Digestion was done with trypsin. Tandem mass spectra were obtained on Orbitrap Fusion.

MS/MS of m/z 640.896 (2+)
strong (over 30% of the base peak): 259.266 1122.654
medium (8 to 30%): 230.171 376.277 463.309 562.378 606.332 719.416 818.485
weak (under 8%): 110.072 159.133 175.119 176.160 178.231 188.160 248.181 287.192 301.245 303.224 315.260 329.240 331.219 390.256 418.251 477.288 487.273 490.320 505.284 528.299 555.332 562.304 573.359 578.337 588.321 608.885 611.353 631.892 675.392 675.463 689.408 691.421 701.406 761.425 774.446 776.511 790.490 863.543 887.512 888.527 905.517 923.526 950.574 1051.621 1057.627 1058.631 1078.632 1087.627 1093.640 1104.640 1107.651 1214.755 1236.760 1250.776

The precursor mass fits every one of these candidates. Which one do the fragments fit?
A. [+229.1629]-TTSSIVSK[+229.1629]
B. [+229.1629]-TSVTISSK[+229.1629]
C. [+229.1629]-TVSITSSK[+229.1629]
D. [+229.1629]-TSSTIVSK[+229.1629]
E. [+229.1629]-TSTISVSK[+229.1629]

D = [+229.1629]-TSSTIVSK[+229.1629]. b and y ion matches: 10 for A, 8 for B, 6 for C, 14 for D and 10 for E.

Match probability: 0.99
Ion assignments: 230.171 is whole tag, 303.224 is a1, 331.219 is b1, 376.277 is y1, 390.256 is a2, 418.251 is b2, 463.309 is y2, 477.288 is a3, 487.273 is b3-H2O, 505.284 is b3, 562.378 is y3, 578.337 is a4, 588.321 is b4-H2O, 606.332 is b4, 631.892 is p-H2O^2, 675.463 is y4, 691.421 is a5, 701.406 is b5-H2O, 719.416 is b5, 776.511 is y5, 790.490 is a6, 818.485 is b6, 863.543 is y6, 887.512 is b7-H2O, 905.517 is b7, 950.574 is y7